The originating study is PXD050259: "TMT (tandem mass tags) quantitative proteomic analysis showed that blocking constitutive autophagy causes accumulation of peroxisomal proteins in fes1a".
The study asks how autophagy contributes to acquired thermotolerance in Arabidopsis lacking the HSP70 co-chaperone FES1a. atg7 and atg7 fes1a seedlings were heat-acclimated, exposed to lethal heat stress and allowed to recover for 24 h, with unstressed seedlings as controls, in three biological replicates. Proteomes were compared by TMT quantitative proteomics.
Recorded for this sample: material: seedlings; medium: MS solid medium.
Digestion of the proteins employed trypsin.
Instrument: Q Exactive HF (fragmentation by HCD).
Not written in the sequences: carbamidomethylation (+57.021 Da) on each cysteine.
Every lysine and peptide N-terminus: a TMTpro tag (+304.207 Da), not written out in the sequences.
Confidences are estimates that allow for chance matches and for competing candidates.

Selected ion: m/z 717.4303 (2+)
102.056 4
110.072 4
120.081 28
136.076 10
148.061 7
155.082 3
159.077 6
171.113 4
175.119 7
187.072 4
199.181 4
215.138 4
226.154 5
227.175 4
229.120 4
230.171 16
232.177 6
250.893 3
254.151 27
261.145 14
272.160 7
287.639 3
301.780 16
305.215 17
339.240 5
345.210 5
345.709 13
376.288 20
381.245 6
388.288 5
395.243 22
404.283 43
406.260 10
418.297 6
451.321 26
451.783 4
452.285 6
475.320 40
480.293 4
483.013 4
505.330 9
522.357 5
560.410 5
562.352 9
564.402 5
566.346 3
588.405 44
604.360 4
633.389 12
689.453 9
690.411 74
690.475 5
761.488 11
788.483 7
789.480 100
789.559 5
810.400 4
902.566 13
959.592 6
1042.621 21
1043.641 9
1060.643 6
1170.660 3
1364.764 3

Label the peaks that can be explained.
[(102.056, "E immonium"), (148.061, "y1"), (254.151, "int(IGT-H2O)"), (261.145, "y2"), (272.160, "int(IGT)"), (305.215, "whole tag"), (406.260, "b1"), (505.330, "b2"), (562.352, "b3"), (633.389, "b4"), (690.411, "b5"), (761.488, "a6"), (789.480, "b6"), (902.566, "b7"), (959.592, "b8"), (1042.621, "b9-H2O"), (1060.643, "b9")]

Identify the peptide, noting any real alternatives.
TVGAGVIGTILE (99%)

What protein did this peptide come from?
Elongation factor Tu, chloroplastic (TUFA, P17745), residues 465 to 476 (shared; other genes: 2).

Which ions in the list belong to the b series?
b1, b2, b3, b4, b5, b6, b7, b8 and b9.

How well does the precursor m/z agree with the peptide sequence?
Theory gives m/z 717.4304; the error is then -0.1 ppm.

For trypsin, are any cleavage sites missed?
No missed cleavages.